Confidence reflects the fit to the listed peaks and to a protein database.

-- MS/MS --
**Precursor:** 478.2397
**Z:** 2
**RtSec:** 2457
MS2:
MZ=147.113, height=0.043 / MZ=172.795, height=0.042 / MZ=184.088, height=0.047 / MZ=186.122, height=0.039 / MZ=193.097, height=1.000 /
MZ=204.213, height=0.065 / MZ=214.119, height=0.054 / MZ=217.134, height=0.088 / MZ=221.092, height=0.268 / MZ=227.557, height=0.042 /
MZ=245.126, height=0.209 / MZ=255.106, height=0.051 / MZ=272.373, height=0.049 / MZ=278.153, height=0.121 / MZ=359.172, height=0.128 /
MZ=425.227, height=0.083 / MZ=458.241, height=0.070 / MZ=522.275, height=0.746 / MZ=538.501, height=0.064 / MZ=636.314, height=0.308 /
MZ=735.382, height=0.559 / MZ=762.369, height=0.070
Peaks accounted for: y1 at 147.113 | y2 at 278.153 | y3 at 425.227 | y4 at 522.275 | y5 at 636.314 | y6 at 735.382 | b2 at 221.092 | a2 at 193.097 | int(VN-CO) at 186.122 | int(VN) at 214.119 | int(PF-CO) at 217.134 | int(PF) at 245.126 | int(NPF) at 359.172 | int(VNPF) at 458.241
Candidate sequences:
#1 GYVNPFMK (firm, 99%)
Modified residues: none
Molecular formula: C45H66N10O11S
Monoisotopic mass: 954.4633 Da
Share of listed intensity explained: 90%
Bonds covered: 6 of 7

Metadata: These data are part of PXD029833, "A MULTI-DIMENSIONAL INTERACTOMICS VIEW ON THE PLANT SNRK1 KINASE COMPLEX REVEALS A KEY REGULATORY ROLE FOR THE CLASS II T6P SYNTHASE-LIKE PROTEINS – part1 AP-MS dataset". The sample material stems from Arabidopsis thaliana. Digest: trypsin.